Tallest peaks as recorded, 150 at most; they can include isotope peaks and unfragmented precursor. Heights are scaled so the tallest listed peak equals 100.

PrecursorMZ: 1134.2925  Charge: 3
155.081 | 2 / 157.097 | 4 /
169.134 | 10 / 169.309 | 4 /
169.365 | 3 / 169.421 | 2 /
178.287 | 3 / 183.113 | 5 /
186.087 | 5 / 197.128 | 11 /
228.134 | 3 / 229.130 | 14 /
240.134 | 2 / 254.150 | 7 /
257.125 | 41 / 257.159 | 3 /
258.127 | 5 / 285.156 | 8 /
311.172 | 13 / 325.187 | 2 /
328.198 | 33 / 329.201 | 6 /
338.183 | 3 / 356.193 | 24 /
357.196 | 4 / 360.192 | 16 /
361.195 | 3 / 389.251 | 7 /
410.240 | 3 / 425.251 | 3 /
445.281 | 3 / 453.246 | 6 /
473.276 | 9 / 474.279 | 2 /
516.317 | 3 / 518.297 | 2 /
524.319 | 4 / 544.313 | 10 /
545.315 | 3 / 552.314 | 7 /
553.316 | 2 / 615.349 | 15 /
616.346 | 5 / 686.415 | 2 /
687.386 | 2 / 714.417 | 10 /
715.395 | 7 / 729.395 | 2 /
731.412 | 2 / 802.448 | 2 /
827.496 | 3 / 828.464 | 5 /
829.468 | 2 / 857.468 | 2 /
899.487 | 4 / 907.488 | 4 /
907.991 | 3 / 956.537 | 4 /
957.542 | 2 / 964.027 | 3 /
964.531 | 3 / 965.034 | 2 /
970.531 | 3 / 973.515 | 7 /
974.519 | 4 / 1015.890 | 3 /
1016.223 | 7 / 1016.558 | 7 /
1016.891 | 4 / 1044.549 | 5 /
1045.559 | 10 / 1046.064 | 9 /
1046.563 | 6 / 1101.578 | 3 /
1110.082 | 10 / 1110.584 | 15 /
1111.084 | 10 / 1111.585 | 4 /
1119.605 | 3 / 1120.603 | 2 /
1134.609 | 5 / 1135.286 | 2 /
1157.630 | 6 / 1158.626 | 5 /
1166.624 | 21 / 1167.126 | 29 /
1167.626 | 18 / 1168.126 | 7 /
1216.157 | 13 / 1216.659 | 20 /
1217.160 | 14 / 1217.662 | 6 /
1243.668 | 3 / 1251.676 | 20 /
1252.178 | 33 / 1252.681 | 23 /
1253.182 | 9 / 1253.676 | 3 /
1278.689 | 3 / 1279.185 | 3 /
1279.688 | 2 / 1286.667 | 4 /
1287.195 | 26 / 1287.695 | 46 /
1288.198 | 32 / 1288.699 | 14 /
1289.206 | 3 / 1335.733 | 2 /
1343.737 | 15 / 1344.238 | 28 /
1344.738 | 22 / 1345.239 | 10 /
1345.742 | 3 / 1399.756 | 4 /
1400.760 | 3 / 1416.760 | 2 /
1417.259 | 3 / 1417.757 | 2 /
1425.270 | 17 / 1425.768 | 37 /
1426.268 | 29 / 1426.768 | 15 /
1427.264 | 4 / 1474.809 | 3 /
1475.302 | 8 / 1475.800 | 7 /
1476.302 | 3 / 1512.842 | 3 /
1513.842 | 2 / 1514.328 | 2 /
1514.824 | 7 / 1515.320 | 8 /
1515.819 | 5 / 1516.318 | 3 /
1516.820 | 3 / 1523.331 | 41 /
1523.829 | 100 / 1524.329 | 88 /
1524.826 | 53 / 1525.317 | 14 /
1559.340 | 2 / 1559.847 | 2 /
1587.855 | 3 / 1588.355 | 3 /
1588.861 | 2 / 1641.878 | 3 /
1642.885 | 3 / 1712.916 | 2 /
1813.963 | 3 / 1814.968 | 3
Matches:
1. VGAGAPVYLAAVLEYLTAEILELAGNAARDNKK (confidence 99%)
Mods: none; Molecular formula: C153H250N40O47; Theoretical neutral mass: 3399.8402 Da; Mass error: +4.5 ppm; Precursor neutral mass: 3399.856 Da; Stretches of unproven order: V1-G2, G25-N26, A28-D30, N31-K33
Annotated peaks:
389.251: y3
731.412: y6
802.448: y7
973.515: y9
1044.549: y10
1157.630: y11
1286.667: y12
1399.756: y13
1512.842: y14
1641.878: y15
1712.916: y16
1813.963: y17
907.488: y17++
964.027: y18++
1045.559: y19++
1110.082: y20++
1166.624: y21++
1216.157: y22++
1251.676: y23++
1287.195: y24++
1343.737: y25++
1425.270: y26++
1523.331: y28++
157.097: b2
228.134: b3
285.156: b4
356.193: b5
453.246: b6
552.314: b7
828.464: b9
899.487: b10
970.531: b11
1474.809: b15
1587.855: b16
1101.578: y20-NH3++
1278.689: y24-NH3++
1416.760: y26-NH3++
1514.824: y28-NH3++
338.183: b5-H2O
257.159: a4
328.198: a5
425.251: a6
524.319: a7
186.087: GAG internal
257.125: NAA internal
325.187: GAPV internal
360.192: PVY internal
473.276: PVYL internal
544.313: PVYLA internal
615.349: PVYLAA internal
258.127: NAA internal M+1
329.201: a5 M+1
357.196: b5 M+1
361.195: PVY internal M+1
474.279: PVYL internal M+1
545.315: PVYLA internal M+1
553.316: b7 M+1
829.468: b9 M+1
907.991: y17++ M+1
964.531: y18++ M+1
965.034: y18++ M+2
974.519: y9 M+1
1046.064: y19++ M+1
1046.563: y19++ M+2
1110.584: y20++ M+1
1111.084: y20++ M+2
1111.585: y20++ M+3
1158.626: y11 M+1
1167.126: y21++ M+1
1167.626: y21++ M+2
1168.126: y21++ M+3
1216.659: y22++ M+1
1217.160: y22++ M+2
1217.662: y22++ M+3
1252.178: y23++ M+1
1252.681: y23++ M+2
1253.182: y23++ M+3
1279.185: y24-NH3++ M+1
1279.688: y24-NH3++ M+2
1287.695: y24++ M+1
1288.198: y24++ M+2
1288.699: y24++ M+3
1344.238: y25++ M+1
1344.738: y25++ M+2
1345.239: y25++ M+3
1400.760: y13 M+1
1417.259: y26-NH3++ M+1
1417.757: y26-NH3++ M+2
1425.768: y26++ M+1
1426.268: y26++ M+2
1426.768: y26++ M+3
1513.842: y14 M+1
1515.320: y28-NH3++ M+1
1515.819: y28-NH3++ M+2
1516.318: y28-NH3++ M+3
1523.829: y28++ M+1
1524.329: y28++ M+2
1524.826: y28++ M+3
1588.861: b16 M+1
1642.885: y15 M+1
1814.968: y17 M+1

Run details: Species sampled: Mus musculus. Conditions of this sample: material: chromatoid body from testis; genotype: control (Smg6 floxed, Ngn3-Cre negative); extract: DDX4 immunoprecipitation (chromatoid body isolation). Proteolysis: trypsin. How were the spectra acquired? On LTQ Orbitrap Elite, using HCD.